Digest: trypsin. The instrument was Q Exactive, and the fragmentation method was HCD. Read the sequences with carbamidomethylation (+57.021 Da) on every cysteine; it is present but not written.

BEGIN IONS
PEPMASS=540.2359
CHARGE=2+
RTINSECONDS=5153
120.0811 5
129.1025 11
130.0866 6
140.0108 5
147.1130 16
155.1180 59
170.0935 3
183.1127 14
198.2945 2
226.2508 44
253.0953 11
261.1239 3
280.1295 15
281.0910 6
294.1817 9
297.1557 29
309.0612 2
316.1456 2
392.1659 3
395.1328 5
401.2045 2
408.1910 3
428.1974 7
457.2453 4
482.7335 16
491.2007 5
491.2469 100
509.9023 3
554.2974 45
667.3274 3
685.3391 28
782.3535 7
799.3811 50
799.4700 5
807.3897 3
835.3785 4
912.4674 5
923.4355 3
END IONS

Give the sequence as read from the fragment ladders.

The precursor appears at m/z 540.2359 with charge 2+; its neutral mass is 1078.457 Da.

From a start of water plus a proton (19.018), the y ions read from the C-terminal end:
y1 147.1130: +128.0952 = K
y2 294.1817: +147.0687 = F
y3 457.2453: +163.0636 = Y
y4 554.2974: +97.0521 = P
y5 685.3391: +131.0417 = M
y6 799.3811: +114.0420 = N
y7 912.4674: +113.0863 = L/I
From the final y ion to the whole peptide (MH+): 167.00 = S(+79.97)

b ions in order from the N-terminus, measured from a proton (1.007):
b? 281.0910: +280.0837 = a gap, not read here
b? 395.1328: +114.0418 = N

Sequence matched: S[+79.9663]INMPYFK (theoretical mass 1078.456 Da). The masses do not tell L from I, so that choice is not read from the ladders.

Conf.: 99%
Peak identities: Imm-F 120.08; y1-H2O 129.10; y1-NH3 130.09; a1 140.01; y1 147.11; b2-H3PO4 183.11; a2 253.10; int. PY 261.12; b2 281.09; y2 294.18; b3-H3PO4 297.16; int. MPY 392.17; b3 395.13; int. PYF 408.19; b4-H3PO4 428.20; y3 457.25; precursor-H3PO4(2+) 491.25; y4 554.30; y5 685.34; y6-NH3 782.35; y6 799.38; b7-H3PO4 835.38; y7 912.47